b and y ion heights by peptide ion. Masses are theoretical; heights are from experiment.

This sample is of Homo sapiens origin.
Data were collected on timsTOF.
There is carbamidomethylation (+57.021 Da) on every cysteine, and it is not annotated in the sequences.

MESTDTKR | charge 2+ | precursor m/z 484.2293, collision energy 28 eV
mz:303.214 ab:100 [y2] | mz:348.122 ab:52 [b3] |
mz:404.262 ab:56 [y3] | mz:519.289 ab:87 [y4] |
mz:620.336 ab:48 [y5] | mz:707.368 ab:42 [y6] |
mz:793.340 ab:47 [b7] | mz:836.411 ab:58 [y7]

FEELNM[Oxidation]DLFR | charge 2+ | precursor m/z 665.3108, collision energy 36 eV
mz:277.118 ab:38 [b2] | mz:322.187 ab:66 [y2] |
mz:406.161 ab:100 [b3] | mz:435.271 ab:39 [y3] |
mz:519.245 ab:40 [b4] | mz:550.298 ab:40 [y4] |
mz:697.334 ab:57 [y5] | mz:811.377 ab:42 [y6] |
mz:924.461 ab:35 [y7] | mz:1053.503 ab:50 [y8] |
mz:1182.546 ab:40 [y9]

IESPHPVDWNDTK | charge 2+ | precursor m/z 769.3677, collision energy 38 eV
mz:564.278 ab:55 [b5] | mz:663.310 ab:58 [y5] |
mz:778.337 ab:22 [y6] | mz:875.426 ab:31 [b8] |
mz:974.458 ab:100 [y8] | mz:1111.517 ab:78 [y9] |
mz:1175.548 ab:23 [b10]

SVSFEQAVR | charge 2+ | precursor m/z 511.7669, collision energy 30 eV
mz:274.140 ab:41 [b3] | mz:274.187 ab:11 [y2] |
mz:345.224 ab:21 [y3] | mz:473.283 ab:55 [y4] |
mz:550.251 ab:30 [b5] | mz:602.326 ab:72 [y5] |
mz:749.346 ab:22 [b7] | mz:749.394 ab:30 [y6] |
mz:836.426 ab:100 [y7]

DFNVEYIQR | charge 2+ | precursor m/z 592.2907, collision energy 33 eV
mz:263.103 ab:40 [b2] | mz:377.146 ab:91 [b3] |
mz:416.262 ab:66 [y3] | mz:476.214 ab:34 [b4] |
mz:579.325 ab:41 [y4] | mz:708.367 ab:100 [y5] |
mz:807.436 ab:32 [y6] | mz:921.479 ab:72 [y7]

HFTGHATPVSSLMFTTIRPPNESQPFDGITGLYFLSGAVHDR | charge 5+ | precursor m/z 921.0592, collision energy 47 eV
mz:290.146 ab:28 [y2] | mz:371.186 ab:53 [y7++] |
mz:376.677 ab:100 [b7++] | mz:425.204 ab:49 [b8++] |
mz:427.205 ab:59 [y3] | mz:443.204 ab:29 [b4] |
mz:474.738 ab:71 [b9++] | mz:526.273 ab:46 [y4] |
mz:561.770 ab:44 [b11++] | mz:580.263 ab:56 [b5] |
mz:597.310 ab:63 [y5] | mz:618.312 ab:56 [b12++] |
mz:639.336 ab:79 [y11++] | mz:651.300 ab:36 [b6] |
mz:654.332 ab:42 [y6] | mz:667.846 ab:45 [y12++] |
mz:683.832 ab:88 [b13++] | mz:718.370 ab:74 [y13++] |
mz:741.364 ab:83 [y7] | mz:752.347 ab:85 [b7] |
mz:757.366 ab:56 [b14++] | mz:807.890 ab:44 [b15++] |
mz:854.448 ab:35 [y8] | mz:948.469 ab:15 [b9] |
mz:982.997 ab:53 [y18++] | mz:993.007 ab:38 [b18++] |
mz:1001.516 ab:93 [y9] | mz:1035.501 ab:67 [b10] |
mz:1122.533 ab:20 [b11] | mz:1164.580 ab:47 [y10] |
mz:1235.617 ab:28 [b12] | mz:1319.148 ab:6 [b24++] |
mz:1334.685 ab:15 [y12] | mz:1435.733 ab:46 [y13]

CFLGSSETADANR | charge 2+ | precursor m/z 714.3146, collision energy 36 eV
mz:308.106 ab:75 [b2] | mz:421.190 ab:57 [b3] |
mz:565.244 ab:57 [b5] | mz:647.311 ab:58 [y6] |
mz:863.385 ab:100 [y8] | mz:950.417 ab:75 [y9] |
mz:1007.439 ab:59 [y10] | mz:1120.523 ab:38 [y11]

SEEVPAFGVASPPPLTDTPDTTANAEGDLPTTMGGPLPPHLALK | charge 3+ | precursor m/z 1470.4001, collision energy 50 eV
mz:346.124 ab:79 [b3] | mz:445.193 ab:39 [b4] |
mz:760.351 ab:68 [b7] | mz:775.482 ab:63 [y7] |
mz:817.373 ab:41 [b8] | mz:916.441 ab:9 [b9] |
mz:985.619 ab:9 [y9] | mz:987.478 ab:93 [b10] |
mz:1074.510 ab:100 [b11] | mz:1358.187 ab:73 [y27++] |
mz:1478.753 ab:86 [b15] | mz:1619.819 ab:81 [y32++] |
mz:1668.345 ab:45 [y33++]

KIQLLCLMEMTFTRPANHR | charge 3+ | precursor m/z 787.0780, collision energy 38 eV
mz:483.329 ab:62 [b4] | mz:499.768 ab:93 [y8++] |
mz:550.291 ab:44 [y9++] | mz:594.311 ab:72 [y5] |
mz:596.413 ab:95 [b5] | mz:745.853 ab:75 [y12++] |
mz:802.395 ab:100 [y13++] | mz:882.411 ab:76 [y14++] |
mz:938.953 ab:70 [y15++] | mz:995.495 ab:41 [y16++] |
mz:998.528 ab:62 [y8] | mz:1059.524 ab:87 [y17++] |
mz:1093.058 ab:53 [b18++] | mz:1116.066 ab:88 [y18++]

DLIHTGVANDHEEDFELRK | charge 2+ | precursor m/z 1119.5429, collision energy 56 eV
mz:479.261 ab:35 [b4] | mz:545.341 ab:50 [y4] |
mz:580.309 ab:42 [b5] | mz:692.409 ab:56 [y5] |
mz:736.399 ab:46 [b7] | mz:807.436 ab:34 [y6] |
mz:1036.506 ab:31 [b10] | mz:1173.565 ab:100 [b11] |
mz:1502.687 ab:34 [y12]

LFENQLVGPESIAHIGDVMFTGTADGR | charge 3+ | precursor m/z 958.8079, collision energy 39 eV
mz:261.160 ab:27 [b2] | mz:390.202 ab:36 [b3] |
mz:478.219 ab:44 [y9++] | mz:504.245 ab:68 [b4] |
mz:519.252 ab:30 [y5] | mz:576.274 ab:16 [y6] |
mz:632.304 ab:30 [b5] | mz:677.321 ab:16 [y7] |
mz:738.849 ab:51 [y14++] | mz:745.388 ab:36 [b6] |
mz:768.396 ab:38 [b14++] | mz:824.390 ab:23 [y8] |
mz:824.938 ab:64 [b15++] | mz:830.909 ab:40 [y16++] |
mz:844.456 ab:81 [b7] | mz:874.425 ab:23 [y17++] |
mz:901.478 ab:22 [b8] | mz:955.430 ab:37 [y9] |
mz:960.497 ab:39 [b18++] | mz:987.473 ab:24 [y19++] |
mz:1015.984 ab:100 [y20++] | mz:1026.017 ab:6 [b19++] |
mz:1054.499 ab:28 [y10] | mz:1065.518 ab:46 [y21++] |
mz:1122.060 ab:23 [y22++] | mz:1169.526 ab:10 [y11] |
mz:1178.586 ab:34 [b22++] | mz:1226.547 ab:26 [y12] |
mz:1243.111 ab:32 [y24++] | mz:1307.632 ab:24 [y25++] |
mz:1476.690 ab:24 [y14]

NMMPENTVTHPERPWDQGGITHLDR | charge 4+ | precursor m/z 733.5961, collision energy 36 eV
mz:246.091 ab:79 [b2] | mz:377.131 ab:86 [b3] |
mz:540.289 ab:37 [y4] | mz:754.421 ab:39 [y6] |
mz:888.942 ab:100 [y15++] | mz:996.522 ab:55 [y9]

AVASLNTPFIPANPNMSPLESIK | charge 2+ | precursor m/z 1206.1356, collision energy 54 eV
mz:556.309 ab:31 [b6] | mz:657.357 ab:79 [b7] |
mz:686.408 ab:28 [y6] | mz:773.440 ab:34 [y7] |
mz:1014.562 ab:100 [b10] | mz:1115.577 ab:53 [y10]